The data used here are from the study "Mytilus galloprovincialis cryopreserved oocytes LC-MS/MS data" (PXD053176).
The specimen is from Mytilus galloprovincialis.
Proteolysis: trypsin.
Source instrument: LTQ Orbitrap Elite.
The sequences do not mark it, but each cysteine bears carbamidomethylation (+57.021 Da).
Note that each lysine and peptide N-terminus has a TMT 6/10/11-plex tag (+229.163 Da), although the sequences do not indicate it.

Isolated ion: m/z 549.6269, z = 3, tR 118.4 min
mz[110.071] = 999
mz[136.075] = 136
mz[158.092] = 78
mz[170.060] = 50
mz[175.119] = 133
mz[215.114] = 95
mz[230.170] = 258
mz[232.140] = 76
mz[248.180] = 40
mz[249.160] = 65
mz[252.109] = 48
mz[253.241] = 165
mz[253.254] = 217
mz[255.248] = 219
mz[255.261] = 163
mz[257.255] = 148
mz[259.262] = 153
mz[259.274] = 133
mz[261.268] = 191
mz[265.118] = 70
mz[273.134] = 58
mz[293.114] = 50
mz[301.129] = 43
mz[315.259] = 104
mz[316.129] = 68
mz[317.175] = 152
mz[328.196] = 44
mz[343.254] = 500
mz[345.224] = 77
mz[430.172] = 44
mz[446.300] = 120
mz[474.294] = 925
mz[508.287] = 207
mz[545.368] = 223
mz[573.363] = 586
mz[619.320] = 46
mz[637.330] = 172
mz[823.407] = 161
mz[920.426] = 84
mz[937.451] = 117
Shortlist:
1) LMVHNWEYLGR (0.99)
Modifications: only the fixed ones | Molecular formula: C73[13C]4H116N19[15N]O18S | Precursor error: -0.8 ppm | Neutral mass: 1645.859 Da | Residues whose order the peaks leave open: none
Fragment assignments: 110.071 [imm(H)], 136.075 [imm(Y)], 158.092 [y1-NH3], 175.119 [y1], 215.114 [y2-NH3], 230.170 [cleaved tag], 232.140 [y2], 252.109 [internal HN], 265.118 [internal EY-CO], 273.134 [internal NW-CO], 293.114 [internal EY], 301.129 [internal NW], 315.259 [a1], 316.129 [internal WE], 328.196 [y3-NH3], 343.254 [b1], 345.224 [y3], 430.172 [internal NWE], 446.300 [a2], 474.294 [b2], 508.287 [y4], 545.368 [a3], 573.363 [b3], 619.320 [y5-H2O], 637.330 [y5], 823.407 [y6], 920.426 [y7-NH3], 937.451 [y7]